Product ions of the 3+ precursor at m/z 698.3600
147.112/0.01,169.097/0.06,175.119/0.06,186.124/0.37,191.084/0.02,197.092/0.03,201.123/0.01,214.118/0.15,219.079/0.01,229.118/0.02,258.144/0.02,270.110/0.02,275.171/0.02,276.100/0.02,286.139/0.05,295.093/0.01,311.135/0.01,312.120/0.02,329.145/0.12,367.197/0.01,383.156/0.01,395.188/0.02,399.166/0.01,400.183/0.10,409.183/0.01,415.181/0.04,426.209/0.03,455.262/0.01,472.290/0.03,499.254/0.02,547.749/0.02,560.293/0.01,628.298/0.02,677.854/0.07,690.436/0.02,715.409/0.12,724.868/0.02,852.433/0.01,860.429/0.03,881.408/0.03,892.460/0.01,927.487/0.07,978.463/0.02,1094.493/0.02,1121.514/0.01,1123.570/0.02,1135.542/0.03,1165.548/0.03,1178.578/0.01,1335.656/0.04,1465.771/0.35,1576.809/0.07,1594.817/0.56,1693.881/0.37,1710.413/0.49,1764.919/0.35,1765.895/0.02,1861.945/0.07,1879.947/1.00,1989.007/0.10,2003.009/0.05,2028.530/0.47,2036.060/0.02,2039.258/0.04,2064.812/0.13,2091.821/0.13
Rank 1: NVDAVEIPDGRPDSGVPSLR
Match confidence: 0.90
Also possible: none
Intensity explained: 67%
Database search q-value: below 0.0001
Neutral mass: 2092.058 Da
Order taken from the database: N1-V2, I7-R11, P12-D13, S14-V16, P17-L19
Fragment ions:
- y1, 175.119
- a2, 186.124
- b2-NH3, 197.092
- internal SL, 201.123
- b2, 214.118
- internal VE, 229.118
- internal PDG, 270.110
- internal VDA, 286.139
- b3-H2O, 311.135
- b3-NH3, 312.120
- b3, 329.145
- b4-NH3, 383.156
- b4, 400.183
- internal DAVE, 415.181
- internal PDGR, 426.209
- y4-NH3, 455.262
- y4, 472.290
- b5, 499.254
- b6, 628.298
- y7, 715.409
- y9, 927.487
- y13-NH3, 1335.656
- y14, 1465.771
- y15-H2O, 1576.809
- y15, 1594.817
- y16, 1693.881
- y17, 1764.919
- y18-H2O, 1861.945
- y18, 1879.947

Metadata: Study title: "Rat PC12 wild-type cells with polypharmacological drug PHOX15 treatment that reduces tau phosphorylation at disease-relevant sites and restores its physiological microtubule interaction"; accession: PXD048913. Taxonomy: Rattus norvegicus. Digestion enzyme: trypsin. The mass spectrometer used for acquisition was Q Exactive.